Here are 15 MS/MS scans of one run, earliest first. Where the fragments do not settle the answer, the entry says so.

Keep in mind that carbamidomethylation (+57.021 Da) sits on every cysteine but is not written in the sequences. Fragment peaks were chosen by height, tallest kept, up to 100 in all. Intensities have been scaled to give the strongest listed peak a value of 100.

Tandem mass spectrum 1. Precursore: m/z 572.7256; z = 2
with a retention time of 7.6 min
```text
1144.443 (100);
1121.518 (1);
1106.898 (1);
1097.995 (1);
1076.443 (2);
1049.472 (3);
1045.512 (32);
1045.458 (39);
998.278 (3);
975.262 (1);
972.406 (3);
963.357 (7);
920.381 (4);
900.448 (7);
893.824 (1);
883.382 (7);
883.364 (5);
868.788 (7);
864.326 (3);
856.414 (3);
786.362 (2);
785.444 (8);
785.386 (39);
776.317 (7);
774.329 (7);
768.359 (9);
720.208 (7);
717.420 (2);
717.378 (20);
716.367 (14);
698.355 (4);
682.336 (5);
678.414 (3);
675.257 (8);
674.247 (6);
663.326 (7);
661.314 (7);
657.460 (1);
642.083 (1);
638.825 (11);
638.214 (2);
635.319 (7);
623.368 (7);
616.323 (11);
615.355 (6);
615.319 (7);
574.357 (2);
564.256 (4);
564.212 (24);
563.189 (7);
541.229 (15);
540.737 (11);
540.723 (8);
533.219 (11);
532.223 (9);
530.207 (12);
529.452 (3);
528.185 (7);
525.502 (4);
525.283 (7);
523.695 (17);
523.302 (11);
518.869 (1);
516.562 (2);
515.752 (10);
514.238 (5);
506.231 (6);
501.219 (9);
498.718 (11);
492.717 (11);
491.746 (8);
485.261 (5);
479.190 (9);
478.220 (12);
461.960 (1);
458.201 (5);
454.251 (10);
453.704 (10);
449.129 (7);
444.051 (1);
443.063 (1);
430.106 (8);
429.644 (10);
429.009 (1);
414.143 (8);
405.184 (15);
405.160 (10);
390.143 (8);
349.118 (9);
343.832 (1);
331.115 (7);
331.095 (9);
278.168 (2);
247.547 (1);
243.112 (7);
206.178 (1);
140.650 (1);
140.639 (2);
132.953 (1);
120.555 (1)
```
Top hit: M[Oxidation]NS[Phospho]TGGQTPR (confidence 0.75) or M[Oxidation]NST[Phospho]GGQTPR (confidence 0.10)
Too few site-determining ions to place the modification firmly.
Organism: Homo sapiens; Observed mass: 1143.437 Da
Assignments (first sequence):
- 615.319: y_6
- 716.367: y_7
- 883.364: y_8
- 698.355: y_7-H2O
- 785.386: y_8-H3PO4
- 674.247: b_7-H3PO4
- 540.723: prec-CH4SO 2+
- 564.212: prec-NH3 2+
- 1144.443: prec

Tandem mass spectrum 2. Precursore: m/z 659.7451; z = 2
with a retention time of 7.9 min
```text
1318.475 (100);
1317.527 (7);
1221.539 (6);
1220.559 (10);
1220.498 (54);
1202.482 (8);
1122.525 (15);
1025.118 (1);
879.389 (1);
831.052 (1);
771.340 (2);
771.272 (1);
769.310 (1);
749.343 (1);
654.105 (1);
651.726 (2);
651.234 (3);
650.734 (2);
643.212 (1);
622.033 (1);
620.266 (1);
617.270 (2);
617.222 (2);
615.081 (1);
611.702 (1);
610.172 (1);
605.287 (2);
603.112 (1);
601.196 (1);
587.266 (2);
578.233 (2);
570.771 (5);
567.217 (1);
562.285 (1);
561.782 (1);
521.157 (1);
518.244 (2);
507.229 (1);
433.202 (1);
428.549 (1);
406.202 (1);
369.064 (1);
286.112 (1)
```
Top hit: S[Phospho]RSHS[Phospho]PMSNR (confidence 0.65) or SRS[Phospho]HS[Phospho]PMSNR (confidence 0.20)
Too few site-determining ions to place the modification firmly.
Organism: Homo sapiens; Observed mass: 1317.476 Da
Assignments (first sequence):
- 507.229: y_4
- 771.272: y_6
- 587.266: y_5-NH3
- 617.222: b_5-H3PO4
- 650.734: prec-H2O 2+
- 651.234: prec-NH3 2+
- 1318.475: prec

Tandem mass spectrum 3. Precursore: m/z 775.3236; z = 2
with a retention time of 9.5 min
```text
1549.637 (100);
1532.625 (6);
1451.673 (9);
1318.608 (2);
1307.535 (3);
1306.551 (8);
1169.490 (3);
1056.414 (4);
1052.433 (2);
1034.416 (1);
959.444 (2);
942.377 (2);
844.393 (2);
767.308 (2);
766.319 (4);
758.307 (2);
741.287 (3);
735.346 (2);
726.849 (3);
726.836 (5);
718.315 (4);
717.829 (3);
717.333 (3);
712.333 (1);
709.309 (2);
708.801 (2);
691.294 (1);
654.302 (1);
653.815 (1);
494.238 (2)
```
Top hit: DQHLNNSSSS[Phospho]PQR (confidence 0.65) or DQHLNNSS[Phospho]SSPQR (confidence 0.15) or DQHLNNSSS[Phospho]SPQR (confidence 0.15)
Too few site-determining ions to place the modification firmly.
Organism: Homo sapiens; Observed mass: 1548.633 Da
Assignments (first sequence):
- 741.287: y_6
- 942.377: y_8
- 1056.414: y_9
- 1169.490: y_10
- 1306.551: y_11
- 494.238: b_4
- 844.393: y_8-H3PO4
- 708.801: y_12-H2O 2+
- 709.309: y_12-NH3 2+
- 1052.433: b_10-H3PO4
- 766.319: prec-H2O 2+
- 1549.637: prec

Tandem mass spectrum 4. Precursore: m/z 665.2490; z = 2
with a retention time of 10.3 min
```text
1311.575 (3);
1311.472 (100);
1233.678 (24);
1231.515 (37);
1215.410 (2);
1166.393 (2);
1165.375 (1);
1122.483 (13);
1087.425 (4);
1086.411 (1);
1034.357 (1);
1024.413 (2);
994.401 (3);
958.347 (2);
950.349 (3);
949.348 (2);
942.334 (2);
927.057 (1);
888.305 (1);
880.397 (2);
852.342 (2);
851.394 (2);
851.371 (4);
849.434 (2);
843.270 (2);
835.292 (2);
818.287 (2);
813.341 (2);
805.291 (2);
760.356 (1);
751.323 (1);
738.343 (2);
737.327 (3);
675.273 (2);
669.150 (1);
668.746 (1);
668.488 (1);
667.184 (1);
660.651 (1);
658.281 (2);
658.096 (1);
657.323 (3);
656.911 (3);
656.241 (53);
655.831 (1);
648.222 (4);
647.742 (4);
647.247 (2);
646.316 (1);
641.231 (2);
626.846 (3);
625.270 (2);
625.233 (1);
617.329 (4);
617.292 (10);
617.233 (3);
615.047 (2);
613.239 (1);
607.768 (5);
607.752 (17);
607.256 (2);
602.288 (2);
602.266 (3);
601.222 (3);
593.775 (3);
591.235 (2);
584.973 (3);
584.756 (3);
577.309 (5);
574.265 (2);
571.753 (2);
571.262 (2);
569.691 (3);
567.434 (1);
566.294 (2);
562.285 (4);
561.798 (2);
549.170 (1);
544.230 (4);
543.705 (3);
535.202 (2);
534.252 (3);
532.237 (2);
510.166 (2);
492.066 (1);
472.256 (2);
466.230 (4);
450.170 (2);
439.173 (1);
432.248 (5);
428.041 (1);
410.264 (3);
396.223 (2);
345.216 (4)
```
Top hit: QDHNYCS[Phospho]PTK (confidence 0.85) or QDHNYCSPT[Phospho]K (confidence 0.10)
Too few site-determining ions to place the modification firmly.
Organism: Homo sapiens; Observed mass: 1328.483 Da; Order not fixed by the main ion series: Y5-C6, P8-K10
Assignments (first sequence):
- 345.216: y_3
- 835.292: y_6
- 949.348: y_7
- 1086.411: y_8
- 543.705: y_8 2+
- 601.222: y_9 2+
- 818.287: b_6
- 574.265: y_5-H3PO4
- 737.327: y_6-H3PO4
- 851.371: y_7-H3PO4
- 535.202: y_8-NH3 2+
- 641.231: b_5-NH3
- 1165.375: b_9-H2O
- 656.241: prec-H2O 2+

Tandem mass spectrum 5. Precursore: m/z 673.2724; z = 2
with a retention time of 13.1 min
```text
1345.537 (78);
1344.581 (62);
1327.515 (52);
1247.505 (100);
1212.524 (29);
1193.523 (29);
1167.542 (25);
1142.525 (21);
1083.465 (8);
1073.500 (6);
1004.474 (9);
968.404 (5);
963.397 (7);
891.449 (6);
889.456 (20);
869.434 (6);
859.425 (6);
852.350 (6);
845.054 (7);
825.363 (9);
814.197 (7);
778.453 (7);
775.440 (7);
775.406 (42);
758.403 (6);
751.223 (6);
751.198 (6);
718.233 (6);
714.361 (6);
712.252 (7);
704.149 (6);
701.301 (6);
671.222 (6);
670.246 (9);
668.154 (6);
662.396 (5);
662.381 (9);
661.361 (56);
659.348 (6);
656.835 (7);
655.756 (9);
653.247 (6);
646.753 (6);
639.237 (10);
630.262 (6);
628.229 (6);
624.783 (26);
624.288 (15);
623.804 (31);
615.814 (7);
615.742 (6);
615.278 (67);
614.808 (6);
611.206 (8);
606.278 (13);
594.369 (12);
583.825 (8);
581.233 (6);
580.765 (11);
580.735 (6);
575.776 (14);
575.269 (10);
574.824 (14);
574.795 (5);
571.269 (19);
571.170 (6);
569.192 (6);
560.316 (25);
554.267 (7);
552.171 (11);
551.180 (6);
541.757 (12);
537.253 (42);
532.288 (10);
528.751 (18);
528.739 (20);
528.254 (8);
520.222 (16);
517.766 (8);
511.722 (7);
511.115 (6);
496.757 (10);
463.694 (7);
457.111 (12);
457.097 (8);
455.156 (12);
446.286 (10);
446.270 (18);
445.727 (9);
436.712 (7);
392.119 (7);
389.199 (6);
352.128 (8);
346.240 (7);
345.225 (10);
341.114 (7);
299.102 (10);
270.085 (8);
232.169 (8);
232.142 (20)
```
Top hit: SSS[Phospho]DNNTNTLGR (confidence 0.85) or SS[Phospho]SDNNTNTLGR (confidence 0.10)
Too few site-determining ions to place the modification firmly.
Organism: Homo sapiens; Observed mass: 1344.530 Da; Order not fixed by the main ion series: S1-S3, G11-R12
Assignments (first sequence):
- 232.142: y_2
- 345.225: y_3
- 446.270: y_4
- 560.316: y_5
- 661.361: y_6
- 775.406: y_7
- 889.456: y_8
- 1004.474: y_9
- 457.097: b_4
- 436.712: y_8-NH3 2+
- 1073.500: y_10-H3PO4
- 537.253: y_10-H3PO4 2+
- 580.765: y_11-H3PO4 2+
- 668.154: b_6-NH3
- 624.288: prec-H3PO4 2+
- 1345.537: prec
- 511.115: S[Phospho]DNN internal

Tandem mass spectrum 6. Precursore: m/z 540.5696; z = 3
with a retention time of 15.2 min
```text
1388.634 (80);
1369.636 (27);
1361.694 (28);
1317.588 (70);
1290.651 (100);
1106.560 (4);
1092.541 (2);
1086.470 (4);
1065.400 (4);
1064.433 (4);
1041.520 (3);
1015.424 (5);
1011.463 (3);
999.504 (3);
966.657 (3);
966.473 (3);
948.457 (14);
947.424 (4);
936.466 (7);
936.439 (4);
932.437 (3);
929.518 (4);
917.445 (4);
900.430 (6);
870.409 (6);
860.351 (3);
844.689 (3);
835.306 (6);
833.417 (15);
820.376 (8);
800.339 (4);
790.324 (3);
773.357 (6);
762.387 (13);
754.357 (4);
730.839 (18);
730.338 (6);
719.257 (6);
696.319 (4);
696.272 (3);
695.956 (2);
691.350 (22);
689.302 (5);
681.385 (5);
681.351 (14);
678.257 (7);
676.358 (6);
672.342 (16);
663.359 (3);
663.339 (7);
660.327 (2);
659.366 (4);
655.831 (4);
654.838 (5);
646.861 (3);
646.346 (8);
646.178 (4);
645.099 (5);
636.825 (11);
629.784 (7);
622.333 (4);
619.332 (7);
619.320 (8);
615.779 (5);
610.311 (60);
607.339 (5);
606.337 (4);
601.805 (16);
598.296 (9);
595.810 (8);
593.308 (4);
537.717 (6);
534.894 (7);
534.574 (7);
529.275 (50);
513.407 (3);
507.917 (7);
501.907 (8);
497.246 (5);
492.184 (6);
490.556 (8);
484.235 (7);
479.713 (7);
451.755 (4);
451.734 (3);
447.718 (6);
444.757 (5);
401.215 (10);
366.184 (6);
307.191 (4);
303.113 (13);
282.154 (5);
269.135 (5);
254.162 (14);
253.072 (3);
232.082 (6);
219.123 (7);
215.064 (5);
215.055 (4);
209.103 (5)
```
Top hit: CAAPRPPSSS[Phospho]PEQR (confidence 0.90)
Organism: Homo sapiens; Observed mass: 1618.687 Da; Order not fixed by the main ion series: P4-R5, P6-S9, P11-R14
Assignments:
- 529.275: y_4
- 696.272: y_5
- 1064.433: y_9
- 1317.588: y_11
- 1388.634: y_12
- 730.338: y_13 2+
- 303.113: b_3
- 598.296: y_5-H3PO4
- 678.257: y_5-H2O
- 966.473: y_9-H3PO4
- 610.311: y_11-H3PO4 2+
- 1290.651: y_12-H3PO4
- 1361.694: y_13-H3PO4
- 681.351: y_13-H3PO4 2+
- 820.376: b_8-NH3
- 507.917: prec-H3PO4 3+
- 534.574: prec-H2O 3+
- 534.894: prec-NH3 3+
- 254.162: PR internal
- 622.333: PRPPSS internal

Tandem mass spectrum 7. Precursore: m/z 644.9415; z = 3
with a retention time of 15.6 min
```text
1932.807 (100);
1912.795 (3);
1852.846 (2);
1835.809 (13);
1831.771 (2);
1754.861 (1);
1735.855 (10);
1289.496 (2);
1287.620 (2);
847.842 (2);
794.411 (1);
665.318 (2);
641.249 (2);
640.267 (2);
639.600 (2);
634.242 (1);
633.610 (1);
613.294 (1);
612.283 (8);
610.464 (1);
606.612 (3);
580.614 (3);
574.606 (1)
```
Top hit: RS[Phospho]S[Phospho]LSSHSHQSQIYR (confidence 0.25) or RS[Phospho]SLSSHS[Phospho]HQSQIYR (confidence 0.05) or RSS[Phospho]LSSHS[Phospho]HQSQIYR (confidence 0.05)
Too few site-determining ions to place the modification firmly.
Observed mass: 1931.803 Da
Assignments (first sequence):
- 794.411: y_6
- 665.318: y_11 2+
- 634.242: b_10 2+
- 613.294: y_10-NH3 2+
- 612.283: prec-H3PO4 3+
- 1932.807: prec

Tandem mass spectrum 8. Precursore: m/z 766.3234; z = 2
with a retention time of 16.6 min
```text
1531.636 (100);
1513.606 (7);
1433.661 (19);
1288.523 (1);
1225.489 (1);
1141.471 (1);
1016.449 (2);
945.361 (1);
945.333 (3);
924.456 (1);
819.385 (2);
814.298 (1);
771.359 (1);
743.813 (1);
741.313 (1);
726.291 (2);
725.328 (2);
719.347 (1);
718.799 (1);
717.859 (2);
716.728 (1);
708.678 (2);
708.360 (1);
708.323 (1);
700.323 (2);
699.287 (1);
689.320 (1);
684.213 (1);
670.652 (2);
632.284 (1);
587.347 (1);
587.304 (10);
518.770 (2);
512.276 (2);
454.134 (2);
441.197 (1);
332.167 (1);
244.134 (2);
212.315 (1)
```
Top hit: KDSS[Phospho]SQTMPVEDK (confidence 0.30) or KDSSS[Phospho]QTMPVEDK (confidence 0.30) or KDS[Phospho]SSQTMPVEDK (confidence 0.25)
Too few site-determining ions to place the modification firmly.
Organism: Homo sapiens; Observed mass: 1530.632 Da
Assignments (first sequence):
- 587.304: y_5
- 819.385: y_7
- 1288.523: y_11
- 244.134: b_2
- 814.298: b_7
- 945.333: b_8
- 1141.471: b_10
- 700.323: y_6-H2O
- 1531.636: prec

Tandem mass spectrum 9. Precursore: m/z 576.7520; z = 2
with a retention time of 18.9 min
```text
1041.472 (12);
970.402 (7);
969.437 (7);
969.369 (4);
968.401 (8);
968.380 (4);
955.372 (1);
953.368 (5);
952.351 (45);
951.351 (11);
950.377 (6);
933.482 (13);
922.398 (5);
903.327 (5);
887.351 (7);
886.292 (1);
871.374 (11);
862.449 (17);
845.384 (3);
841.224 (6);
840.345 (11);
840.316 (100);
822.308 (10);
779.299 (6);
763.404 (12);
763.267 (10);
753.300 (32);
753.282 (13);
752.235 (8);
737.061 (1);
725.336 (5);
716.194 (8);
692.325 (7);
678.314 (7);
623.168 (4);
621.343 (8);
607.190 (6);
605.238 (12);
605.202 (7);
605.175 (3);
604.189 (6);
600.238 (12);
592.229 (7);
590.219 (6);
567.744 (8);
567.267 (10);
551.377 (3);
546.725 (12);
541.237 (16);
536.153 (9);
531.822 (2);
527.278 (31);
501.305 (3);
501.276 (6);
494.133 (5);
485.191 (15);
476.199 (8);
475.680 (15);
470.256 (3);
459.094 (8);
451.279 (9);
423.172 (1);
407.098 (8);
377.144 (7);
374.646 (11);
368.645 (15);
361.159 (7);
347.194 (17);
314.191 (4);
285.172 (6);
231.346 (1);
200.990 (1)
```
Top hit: ALQSYY[Phospho]EAK (confidence 0.98)
Observed mass: 1151.489 Da; Order not fixed by the main ion series: E7-K9
Assignments:
- 347.194: y_3
- 590.219: y_4
- 753.282: y_5
- 377.144: y_5 2+
- 840.316: y_6
- 968.380: y_7
- 541.237: y_8 2+
- 822.308: y_6-H2O
- 950.377: y_7-H2O
- 951.351: y_7-NH3
- 475.680: y_7-H2O 2+
- 567.744: prec-H2O 2+
- 494.133: SYY[Phospho] internal

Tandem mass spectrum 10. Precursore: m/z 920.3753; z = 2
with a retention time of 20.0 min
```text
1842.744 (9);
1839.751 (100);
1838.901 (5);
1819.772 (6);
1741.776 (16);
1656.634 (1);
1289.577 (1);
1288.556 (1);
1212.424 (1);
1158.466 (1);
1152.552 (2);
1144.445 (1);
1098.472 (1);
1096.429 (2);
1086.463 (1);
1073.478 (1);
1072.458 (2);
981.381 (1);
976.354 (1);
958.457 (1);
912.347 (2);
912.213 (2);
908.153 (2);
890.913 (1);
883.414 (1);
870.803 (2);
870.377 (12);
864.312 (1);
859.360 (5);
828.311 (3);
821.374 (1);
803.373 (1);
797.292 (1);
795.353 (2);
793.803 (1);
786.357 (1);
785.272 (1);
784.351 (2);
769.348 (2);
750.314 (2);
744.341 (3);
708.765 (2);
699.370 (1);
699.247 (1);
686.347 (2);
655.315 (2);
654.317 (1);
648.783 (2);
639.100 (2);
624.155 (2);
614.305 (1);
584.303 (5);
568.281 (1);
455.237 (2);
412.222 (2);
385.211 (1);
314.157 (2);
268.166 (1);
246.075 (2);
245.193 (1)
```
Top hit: IAAES[Phospho]SENVDCPENPK (confidence 0.80) or IAAESS[Phospho]ENVDCPENPK (confidence 0.10)
Too few site-determining ions to place the modification firmly.
Organism: Homo sapiens; Observed mass: 1838.736 Da
Assignments (first sequence):
- 584.303: y_5
- 744.341: y_6
- 859.360: y_7
- 1072.458: y_9
- 1288.556: y_11
- 828.311: y_14 2+
- 385.211: b_4
- 981.381: b_9
- 1096.429: b_10
- 784.351: b_8-H3PO4
- 864.312: b_8-H2O
- 883.414: b_9-H3PO4
- 1158.466: b_11-H3PO4
- 1839.751: prec

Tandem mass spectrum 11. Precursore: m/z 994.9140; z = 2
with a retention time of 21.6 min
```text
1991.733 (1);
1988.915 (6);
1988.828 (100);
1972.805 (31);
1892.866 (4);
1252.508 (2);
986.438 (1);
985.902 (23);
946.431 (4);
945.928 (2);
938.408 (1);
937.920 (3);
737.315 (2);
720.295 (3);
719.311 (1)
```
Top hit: QHLENDPGS[Phospho]NEDTDIPK (confidence 0.35) or QHLENDPGSNEDT[Phospho]DIPK (confidence 0.25)
Too few site-determining ions to place the modification firmly.
Observed mass: 1987.813 Da
Assignments (first sequence):
- 1252.508: y_11
- 737.315: b_6
- 719.311: b_6-H2O
- 720.295: b_6-NH3
- 945.928: prec-H3PO4 2+
- 985.902: prec-H2O 2+
- 1988.828: prec
- 946.431: prec-H3PO4 2+ isotope

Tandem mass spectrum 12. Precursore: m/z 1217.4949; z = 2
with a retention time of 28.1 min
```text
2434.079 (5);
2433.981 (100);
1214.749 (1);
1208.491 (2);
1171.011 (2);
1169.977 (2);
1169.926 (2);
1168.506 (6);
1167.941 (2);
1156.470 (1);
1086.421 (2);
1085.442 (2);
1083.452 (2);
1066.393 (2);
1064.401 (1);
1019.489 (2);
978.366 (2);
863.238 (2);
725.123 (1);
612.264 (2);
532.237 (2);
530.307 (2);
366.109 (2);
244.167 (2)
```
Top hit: unidentified
Observed mass: 2432.975 Da

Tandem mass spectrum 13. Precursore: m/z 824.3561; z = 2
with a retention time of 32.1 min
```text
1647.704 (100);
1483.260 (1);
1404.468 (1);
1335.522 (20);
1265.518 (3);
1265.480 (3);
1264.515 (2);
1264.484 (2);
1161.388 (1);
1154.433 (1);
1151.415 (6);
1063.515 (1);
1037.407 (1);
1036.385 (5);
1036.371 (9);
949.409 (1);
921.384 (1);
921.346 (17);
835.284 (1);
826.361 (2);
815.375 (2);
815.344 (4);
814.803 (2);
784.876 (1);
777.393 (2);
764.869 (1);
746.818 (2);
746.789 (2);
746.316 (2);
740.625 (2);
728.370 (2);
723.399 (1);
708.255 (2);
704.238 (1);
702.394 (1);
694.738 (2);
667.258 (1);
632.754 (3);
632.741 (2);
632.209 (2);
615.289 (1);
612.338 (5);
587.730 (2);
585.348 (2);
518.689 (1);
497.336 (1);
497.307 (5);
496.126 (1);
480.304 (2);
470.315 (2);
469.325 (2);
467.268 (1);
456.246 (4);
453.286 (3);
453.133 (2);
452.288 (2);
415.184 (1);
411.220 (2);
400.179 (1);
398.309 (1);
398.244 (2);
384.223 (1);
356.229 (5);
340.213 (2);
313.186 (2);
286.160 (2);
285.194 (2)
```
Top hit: GVGVALDDPYENY[Phospho]R (confidence 0.45) or GVGVALDDPY[Phospho]ENYR (confidence 0.45)
Too few site-determining ions to place the modification firmly.
Organism: Homo sapiens; Observed mass: 1646.698 Da
Assignments (first sequence):
- 921.346: y_6
- 1036.371: y_7
- 518.689: y_7 2+
- 1151.415: y_8
- 1264.484: y_9
- 632.754: y_9 2+
- 1335.522: y_10
- 746.316: y_12 2+
- 313.186: b_4
- 384.223: b_5
- 497.307: b_6
- 612.338: b_7
- 285.194: a_4
- 356.229: a_5
- 815.344: prec-H2O 2+
- 1647.704: prec
- 415.184: ALDD internal
- 746.818: y_12 2+ isotope
- 1265.480: y_9 isotope

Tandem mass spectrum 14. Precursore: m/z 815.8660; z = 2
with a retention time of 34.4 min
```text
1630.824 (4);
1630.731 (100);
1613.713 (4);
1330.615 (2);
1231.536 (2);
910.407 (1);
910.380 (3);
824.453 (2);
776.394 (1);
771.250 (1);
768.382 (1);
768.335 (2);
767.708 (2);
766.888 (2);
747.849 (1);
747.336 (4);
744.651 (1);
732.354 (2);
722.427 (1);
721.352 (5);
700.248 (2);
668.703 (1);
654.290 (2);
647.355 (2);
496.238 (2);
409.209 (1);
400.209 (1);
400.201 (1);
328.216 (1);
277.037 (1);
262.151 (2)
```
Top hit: HYVY[Phospho]GPLPQSFDK (confidence 0.99)
Organism: Homo sapiens; Observed mass: 1629.717 Da; Order not fixed by the main ion series: Y4-G5, P6-L7, P8-Q9, F11-K13
Assignments:
- 409.209: y_3
- 496.238: y_4
- 721.352: y_6
- 1231.536: y_10
- 1330.615: y_11
- 747.336: y_12 2+
- 400.201: b_3
- 700.248: b_5
- 910.380: b_7
- 766.888: prec-H3PO4 2+
- 1630.731: prec

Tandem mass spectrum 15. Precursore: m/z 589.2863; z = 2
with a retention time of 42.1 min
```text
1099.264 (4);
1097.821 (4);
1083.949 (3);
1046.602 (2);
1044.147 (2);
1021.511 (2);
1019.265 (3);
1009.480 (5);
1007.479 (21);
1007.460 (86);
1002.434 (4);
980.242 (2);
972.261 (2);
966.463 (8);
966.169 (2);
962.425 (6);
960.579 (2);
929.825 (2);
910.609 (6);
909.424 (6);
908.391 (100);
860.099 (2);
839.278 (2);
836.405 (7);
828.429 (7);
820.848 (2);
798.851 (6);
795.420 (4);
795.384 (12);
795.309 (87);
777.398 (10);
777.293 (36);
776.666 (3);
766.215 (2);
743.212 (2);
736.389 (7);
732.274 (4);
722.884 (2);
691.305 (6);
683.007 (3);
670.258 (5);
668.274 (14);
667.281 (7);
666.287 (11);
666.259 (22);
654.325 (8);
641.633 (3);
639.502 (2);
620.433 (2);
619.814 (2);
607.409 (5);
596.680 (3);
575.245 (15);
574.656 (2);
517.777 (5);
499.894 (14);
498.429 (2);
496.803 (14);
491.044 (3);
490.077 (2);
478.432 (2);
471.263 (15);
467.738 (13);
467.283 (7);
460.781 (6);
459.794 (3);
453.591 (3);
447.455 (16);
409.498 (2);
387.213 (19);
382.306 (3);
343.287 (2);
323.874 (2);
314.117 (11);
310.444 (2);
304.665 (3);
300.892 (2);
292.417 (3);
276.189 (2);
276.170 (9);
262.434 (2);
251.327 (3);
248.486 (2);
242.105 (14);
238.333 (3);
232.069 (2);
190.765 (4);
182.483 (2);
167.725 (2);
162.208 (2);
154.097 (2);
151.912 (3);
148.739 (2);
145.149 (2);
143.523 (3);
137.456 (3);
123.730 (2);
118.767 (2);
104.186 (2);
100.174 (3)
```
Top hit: AVVLEY[Phospho]FTR (confidence 0.99)
Organism: Homo sapiens; Observed mass: 1176.558 Da; Order not fixed by the main ion series: A1-V2, Y6-F7, T8-R9
Assignments:
- 276.170: y_2
- 666.259: y_4
- 795.309: y_5
- 908.391: y_6
- 1007.460: y_7
- 777.293: y_5-H2O

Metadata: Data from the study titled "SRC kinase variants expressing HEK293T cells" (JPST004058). The material is from Homo sapiens. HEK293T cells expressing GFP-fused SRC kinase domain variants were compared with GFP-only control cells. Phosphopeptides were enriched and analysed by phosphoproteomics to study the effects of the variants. Sample conditions: strain: HEK293T; material: cell lysate; extract: TiO2 phosphopeptide enrichment. Proteins were proteolysed with trypsin.